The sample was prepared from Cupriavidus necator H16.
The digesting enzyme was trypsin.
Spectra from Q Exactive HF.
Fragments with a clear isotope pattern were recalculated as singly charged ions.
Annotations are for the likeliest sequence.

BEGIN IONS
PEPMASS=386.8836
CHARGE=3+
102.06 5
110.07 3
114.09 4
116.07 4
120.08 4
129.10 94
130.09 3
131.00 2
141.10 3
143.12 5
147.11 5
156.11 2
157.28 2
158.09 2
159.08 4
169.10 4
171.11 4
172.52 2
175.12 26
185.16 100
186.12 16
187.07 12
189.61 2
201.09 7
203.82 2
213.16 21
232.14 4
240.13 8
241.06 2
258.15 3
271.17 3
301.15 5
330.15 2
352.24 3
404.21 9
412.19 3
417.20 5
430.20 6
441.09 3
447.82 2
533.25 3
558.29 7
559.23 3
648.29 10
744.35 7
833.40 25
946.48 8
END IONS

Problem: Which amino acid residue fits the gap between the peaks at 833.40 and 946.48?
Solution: Observed 113.08, residue mass 113.08, matched to leucine or isoleucine (L/I).

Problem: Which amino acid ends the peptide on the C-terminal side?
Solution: Residue: alanine (A).

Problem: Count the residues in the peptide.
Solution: Number of residues: 11.

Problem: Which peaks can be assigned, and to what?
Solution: 404.21 is y4; 533.25 is y5 +E; 648.29 is y6 +D; 833.40 is y8 +GK; 417.20 is y8²⁺; 946.48 is y9 +I; 213.16 is b2 +IV; 201.09 is y2-H2O; 185.16 is a2; 143.12 is internal-IG-CO; 159.08 is internal-GE-CO; 171.11 is internal-IG; 186.12 is internal-GK; 187.07 is internal-GE; 240.13 is internal-EK-H2O; 258.15 is internal-EK; 301.15 is internal-GKD; 430.20 is internal-GKDE; 102.06 is imm E

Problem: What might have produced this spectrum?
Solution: IVIGKDEKGEA
How sure: almost certain, 99%
Close rivals: nothing close

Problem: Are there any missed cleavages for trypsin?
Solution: Yes; the enzyme missed 2, after K5 and K8.

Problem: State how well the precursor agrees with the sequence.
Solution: The calculated m/z equals 386.8837; accordingly, the error equals -0.2 ppm.

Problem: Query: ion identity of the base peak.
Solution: Ion: a2. m/z: 185.16. Corresponds to the first 2 residues (IV), charge 1+, minus CO.

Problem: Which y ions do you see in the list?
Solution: y4, y5, y6, y8 and y9.